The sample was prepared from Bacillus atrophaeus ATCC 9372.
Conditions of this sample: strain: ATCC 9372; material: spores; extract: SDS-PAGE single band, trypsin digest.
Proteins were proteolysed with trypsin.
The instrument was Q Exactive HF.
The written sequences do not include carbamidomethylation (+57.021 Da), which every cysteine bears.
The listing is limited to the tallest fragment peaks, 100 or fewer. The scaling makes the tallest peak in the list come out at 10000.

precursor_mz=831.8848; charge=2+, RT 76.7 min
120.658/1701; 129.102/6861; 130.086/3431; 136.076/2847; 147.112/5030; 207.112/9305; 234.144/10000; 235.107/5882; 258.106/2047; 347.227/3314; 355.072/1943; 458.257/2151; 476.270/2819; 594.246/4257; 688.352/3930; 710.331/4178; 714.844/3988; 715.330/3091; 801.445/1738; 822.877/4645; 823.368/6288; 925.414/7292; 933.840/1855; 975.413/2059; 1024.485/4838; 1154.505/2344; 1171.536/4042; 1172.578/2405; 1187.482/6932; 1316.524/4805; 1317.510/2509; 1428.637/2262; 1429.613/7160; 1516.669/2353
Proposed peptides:
1. AYEQFVSQPDELSK with a sodium ion in place of a proton (+21.982 Da) (unlocalised) (90%)
From protein: Malate dehydrogenase (BATR1942_12745, A0ABM5M063)
Species: Bacillus atrophaeus
Observed mass: 1661.755 Da
Assignments: {"y_1-H2O": 129.102, "y_1-NH3": 130.086, "imm Y": 136.076, "y_1": 147.112, "a_2": 207.112, "y_2": 234.144, "b_2": 235.107, "internal EQ": 258.106, "y_3": 347.227, "y_4-H2O": 458.257, "y_4": 476.270, "y_6": 710.331, "y_12++": 714.844, "p-H2O++": 822.877, "p-NH3++": 823.368, "y_8": 925.414, "y_9": 1024.485, "b_10": 1187.482, "b_11": 1316.524, "y_12": 1428.637, "b_12": 1429.613, "b_13": 1516.669}